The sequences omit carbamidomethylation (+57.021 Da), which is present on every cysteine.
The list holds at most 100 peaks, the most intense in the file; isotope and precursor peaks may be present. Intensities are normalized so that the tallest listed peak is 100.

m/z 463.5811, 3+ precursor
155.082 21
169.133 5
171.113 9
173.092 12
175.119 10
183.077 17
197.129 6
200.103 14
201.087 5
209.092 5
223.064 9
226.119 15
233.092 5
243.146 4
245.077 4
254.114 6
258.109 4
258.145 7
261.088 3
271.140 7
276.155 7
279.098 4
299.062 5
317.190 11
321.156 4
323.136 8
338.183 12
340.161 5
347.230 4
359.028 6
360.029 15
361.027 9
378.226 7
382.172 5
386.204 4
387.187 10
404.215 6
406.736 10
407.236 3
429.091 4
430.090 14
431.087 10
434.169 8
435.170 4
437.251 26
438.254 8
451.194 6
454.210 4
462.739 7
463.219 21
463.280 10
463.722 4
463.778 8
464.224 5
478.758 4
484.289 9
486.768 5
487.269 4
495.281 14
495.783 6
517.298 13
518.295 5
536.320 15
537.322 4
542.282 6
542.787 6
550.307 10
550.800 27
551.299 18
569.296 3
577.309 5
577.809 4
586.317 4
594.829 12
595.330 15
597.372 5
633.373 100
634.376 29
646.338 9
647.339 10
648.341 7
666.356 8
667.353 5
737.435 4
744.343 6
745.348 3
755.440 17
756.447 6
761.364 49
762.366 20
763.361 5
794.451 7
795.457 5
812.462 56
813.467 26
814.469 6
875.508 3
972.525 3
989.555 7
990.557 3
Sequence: EAAQNNKPVVYR
Confidence in the match: 99%
Runners-up: none
Mods: none; Theoretical neutral mass: 1387.7208 Da; Backbone bonds with an ion: 8 of 11; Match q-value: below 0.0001; Protein match: Uncharacterized lipoprotein aq_615 (aq_615, O66867); Position in protein: 79-90; Protein's organism: Aquifex aeolicus; Precursor neutral mass: 1387.721 Da; Residues the ladder does not order: E1-A2, A3-Q4, N6-K7
Annotated peaks:
173.092 → a2+
175.119 → y1+
183.077 → b2-H2O+
201.087 → b2+
254.114 → b3-H2O+
271.140 → internal-AAQ
317.190 → y5++
321.156 → y2-NH3+
338.183 → y2+
382.172 → b4-H2O+
437.251 → y3+
438.254 → y3+ isotope
486.768 → y8-NH3++
487.269 → y8-NH3++ isotope
495.281 → y8++
495.783 → y8++ isotope
536.320 → y4+
537.322 → y4+ isotope
550.800 → y9-NH3++
551.299 → y9-NH3++ isotope
586.317 → y10-NH3++
594.829 → y10++
595.330 → y10++ isotope
633.373 → y5+
634.376 → y5+ isotope
875.508 → y7+
972.525 → y8-NH3+
989.555 → y8+
990.557 → y8+ isotope

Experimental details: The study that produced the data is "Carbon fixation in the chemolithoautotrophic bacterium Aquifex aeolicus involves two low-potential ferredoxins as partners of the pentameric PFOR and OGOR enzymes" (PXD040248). The sample material stems from Aquifex aeolicus. Cells lysed, total soluble and membrane proteins solubilised in 5% SDS, trypsin digested on S-Trap micro columns; nano-LC C18 (EASY-spray) on Q Exactive Plus, top-10 data-dependent acquisition, Proteome Discoverer/Sequest search. Sample conditions: strain: VF5; material: cells; medium: SME mineral medium with thiosulfate under H2/CO2; time: late exponential phase; extract: total protein extract (5% SDS), S-Trap digestion. The peptides come from proteins digested with trypsin. Ions fragmented via HCD.